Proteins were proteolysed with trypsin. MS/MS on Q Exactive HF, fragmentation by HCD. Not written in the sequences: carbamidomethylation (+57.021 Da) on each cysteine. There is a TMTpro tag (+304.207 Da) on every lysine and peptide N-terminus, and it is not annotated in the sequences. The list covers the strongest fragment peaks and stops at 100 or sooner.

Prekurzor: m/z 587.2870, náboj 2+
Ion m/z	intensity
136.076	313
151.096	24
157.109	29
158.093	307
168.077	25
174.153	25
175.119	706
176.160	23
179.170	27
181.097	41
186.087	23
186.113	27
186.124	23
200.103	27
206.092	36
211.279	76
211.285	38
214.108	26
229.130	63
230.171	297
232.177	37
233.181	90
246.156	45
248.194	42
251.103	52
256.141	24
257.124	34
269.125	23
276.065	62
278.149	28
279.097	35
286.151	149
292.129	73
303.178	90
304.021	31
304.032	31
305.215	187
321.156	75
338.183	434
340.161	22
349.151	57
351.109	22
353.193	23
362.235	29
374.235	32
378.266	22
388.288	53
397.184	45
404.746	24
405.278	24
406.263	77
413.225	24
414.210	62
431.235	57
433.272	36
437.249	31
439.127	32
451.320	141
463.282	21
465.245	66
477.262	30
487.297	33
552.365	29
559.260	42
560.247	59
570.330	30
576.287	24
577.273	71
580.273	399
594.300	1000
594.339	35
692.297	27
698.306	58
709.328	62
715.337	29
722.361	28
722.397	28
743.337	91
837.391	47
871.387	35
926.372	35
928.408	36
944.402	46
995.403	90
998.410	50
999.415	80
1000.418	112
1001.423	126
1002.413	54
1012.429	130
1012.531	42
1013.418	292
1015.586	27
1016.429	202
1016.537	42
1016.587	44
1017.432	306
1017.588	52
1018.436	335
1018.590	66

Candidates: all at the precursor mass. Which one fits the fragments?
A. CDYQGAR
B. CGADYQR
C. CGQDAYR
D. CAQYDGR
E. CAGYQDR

Option A: CDYQGAR. Matching the b and y ions to the spectrum gives 11 for A, 5 for B, 4 for C, 3 for D and 3 for E.

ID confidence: confident
Fragment annotation: y5 at 594.300 | y1 at 175.119 | b2 at 580.273 | imm. Y at 136.076 | y1-17 at 158.093 | tag ion at 305.215 | y3-17 at 286.151 | b3 at 743.337 | y3 at 303.178 | internal-YQ at 292.129 | y5-17 at 577.273 | b1 at 465.245 | y2-17 at 229.130 | y6 at 709.328 | y4-17 at 414.210 | internal-YQG at 349.151 | y4 at 431.235 | internal-DY-28 at 251.103 | y2 at 246.156 | b5 at 928.408 | b4 at 871.387 | internal-DY at 279.097 | internal-QGA at 257.124 | a1 at 437.249 | y1-18 at 157.109 | a3 at 715.337 | y6-17 at 692.297 | y4-18 at 413.225 | internal-QG at 186.087